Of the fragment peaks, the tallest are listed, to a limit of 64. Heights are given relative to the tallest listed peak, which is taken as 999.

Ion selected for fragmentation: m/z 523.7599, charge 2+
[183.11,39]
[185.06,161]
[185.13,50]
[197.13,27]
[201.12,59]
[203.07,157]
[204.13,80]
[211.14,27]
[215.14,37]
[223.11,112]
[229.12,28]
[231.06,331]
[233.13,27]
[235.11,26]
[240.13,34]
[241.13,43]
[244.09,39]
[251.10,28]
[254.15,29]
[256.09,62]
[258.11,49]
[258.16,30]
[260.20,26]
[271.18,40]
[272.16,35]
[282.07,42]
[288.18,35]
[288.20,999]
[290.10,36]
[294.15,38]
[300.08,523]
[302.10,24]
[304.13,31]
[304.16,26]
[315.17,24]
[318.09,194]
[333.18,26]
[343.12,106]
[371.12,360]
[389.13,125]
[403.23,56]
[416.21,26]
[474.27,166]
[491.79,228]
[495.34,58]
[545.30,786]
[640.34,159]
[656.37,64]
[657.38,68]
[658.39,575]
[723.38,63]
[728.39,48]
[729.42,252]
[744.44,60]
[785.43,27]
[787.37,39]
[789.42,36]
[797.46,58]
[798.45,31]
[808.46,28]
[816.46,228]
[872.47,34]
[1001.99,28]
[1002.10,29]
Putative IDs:
1) DDSAIAADIR - 99%
Mods: none
Molecular formula: C42H71N13O18
Theoretical neutral mass: 1045.5040 Da
Organism: Chlorobaculum tepidum
Residues the ladder does not order: I9-R10
Explained peaks: 185.13 is int AI, 201.12 is int DI-CO, 203.07 is a2+, 229.12 is int DI, 231.06 is b2+, 254.15 is int SAI-H2O, 258.11 is int AAD, 271.18 is y2-NH3+, 272.16 is int SAI, 288.20 is y2+, 290.10 is a3+, 300.08 is b3-H2O+, 318.09 is b3+, 371.12 is b4-H2O+, 389.13 is b4+, 403.23 is y3+, 474.27 is y4+, 545.30 is y5+, 658.39 is y6+, 729.42 is y7+, 798.45 is y8-H2O+, 816.46 is y8+

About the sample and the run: The sample was obtained from Chlorobaculum tepidum TLS. Sample conditions: material: whole cell lysate; time: 40 hours post incubation. Digestion enzyme: trypsin. Fragmentation was done with HCD.